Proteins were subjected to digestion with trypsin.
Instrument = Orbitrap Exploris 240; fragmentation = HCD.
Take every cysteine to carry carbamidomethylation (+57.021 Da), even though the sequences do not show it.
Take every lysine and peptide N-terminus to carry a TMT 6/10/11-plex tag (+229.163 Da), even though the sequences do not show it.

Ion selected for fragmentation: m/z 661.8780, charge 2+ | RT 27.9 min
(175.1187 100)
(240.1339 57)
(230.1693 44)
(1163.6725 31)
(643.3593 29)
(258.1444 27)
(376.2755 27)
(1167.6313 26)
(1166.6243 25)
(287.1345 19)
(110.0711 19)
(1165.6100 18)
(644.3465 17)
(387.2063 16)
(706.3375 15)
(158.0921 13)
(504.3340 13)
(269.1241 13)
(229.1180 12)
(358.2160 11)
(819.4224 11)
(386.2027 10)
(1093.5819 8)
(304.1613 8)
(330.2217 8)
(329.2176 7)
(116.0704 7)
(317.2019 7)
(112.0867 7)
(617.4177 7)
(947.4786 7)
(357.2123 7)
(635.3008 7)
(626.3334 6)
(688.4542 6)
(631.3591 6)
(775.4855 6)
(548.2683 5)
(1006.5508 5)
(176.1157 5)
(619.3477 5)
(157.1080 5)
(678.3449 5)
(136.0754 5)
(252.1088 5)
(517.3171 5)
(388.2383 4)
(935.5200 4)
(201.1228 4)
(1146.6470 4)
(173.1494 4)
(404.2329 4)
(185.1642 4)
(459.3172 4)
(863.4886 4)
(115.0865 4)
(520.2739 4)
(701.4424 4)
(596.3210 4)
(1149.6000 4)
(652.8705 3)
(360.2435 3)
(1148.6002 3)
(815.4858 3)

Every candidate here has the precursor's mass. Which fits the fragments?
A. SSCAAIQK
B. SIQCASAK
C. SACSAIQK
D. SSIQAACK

The peptide is SACSAIQK (C). Matched b and y ion counts: 11 for A, 4 for B, 14 for C and 6 for D.

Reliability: very high, 99%
Assignments: y1 (376.2755), y2 (504.3340), y3 (617.4177), y4 (688.4542), y5 (775.4855), y6 (935.5200), y7 (1006.5508), b1 (317.2019), b2 (388.2383), b3 (548.2683), b4 (635.3008), b5 (706.3375), b6 (819.4224), b7 (947.4786), a2 (360.2435), a3 (520.2739), a5 (678.3449), prec-H2O++ (652.8705), tag ion (230.1693)